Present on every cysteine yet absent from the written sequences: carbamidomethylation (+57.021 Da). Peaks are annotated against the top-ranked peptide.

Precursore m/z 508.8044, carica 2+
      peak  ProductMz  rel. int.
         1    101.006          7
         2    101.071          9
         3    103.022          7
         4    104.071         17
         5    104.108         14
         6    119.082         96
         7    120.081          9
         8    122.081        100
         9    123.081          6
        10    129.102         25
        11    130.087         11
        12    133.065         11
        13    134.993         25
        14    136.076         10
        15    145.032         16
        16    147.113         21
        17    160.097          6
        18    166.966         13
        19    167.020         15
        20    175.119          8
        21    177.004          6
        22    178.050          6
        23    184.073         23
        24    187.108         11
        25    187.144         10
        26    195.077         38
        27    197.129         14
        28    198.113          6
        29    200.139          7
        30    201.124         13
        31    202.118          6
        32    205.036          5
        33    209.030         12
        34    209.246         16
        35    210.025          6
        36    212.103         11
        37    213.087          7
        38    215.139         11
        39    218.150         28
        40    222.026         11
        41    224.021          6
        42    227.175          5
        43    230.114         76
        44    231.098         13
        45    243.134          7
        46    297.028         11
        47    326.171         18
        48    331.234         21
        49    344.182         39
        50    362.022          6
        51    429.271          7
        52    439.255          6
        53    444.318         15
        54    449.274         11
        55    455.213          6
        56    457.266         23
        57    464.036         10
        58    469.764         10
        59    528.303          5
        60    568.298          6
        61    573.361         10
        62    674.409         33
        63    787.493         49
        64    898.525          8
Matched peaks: {"101.071": "Q immonium", "129.102": "y1-H2O", "130.087": "y1-NH3", "147.113": "y1", "200.139": "y2-H2O", "201.124": "y2-NH3", "202.118": "a2", "212.103": "b2-H2O", "213.087": "b2-NH3", "218.150": "y2", "230.114": "b2", "326.171": "b3-NH3", "331.234": "y3", "344.182": "internal LTE", "444.318": "y4", "449.274": "y8-H2O++", "457.266": "internal LTEL", "573.361": "y5", "674.409": "y6", "787.493": "y7", "898.525": "y8-NH3"}
Leading candidate: TQLTELLAK
Conf.: confident
Runners-up: n/a
Mods: none
Formula: C45H81N11O15
Calculated mass: 1015.5914 Da
Precursor error: +2.8 ppm
Share of listed intensity explained: 41%
Backbone bonds with an ion: 7 of 8
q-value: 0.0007
Residues the ladder does not order: T1-Q2

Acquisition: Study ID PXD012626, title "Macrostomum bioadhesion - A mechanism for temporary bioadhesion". organism=Macrostomum lignano. Conditions of this sample: strain: DV1. Digested with trypsin. Fragmentation: HCD; instrument: Q Exactive.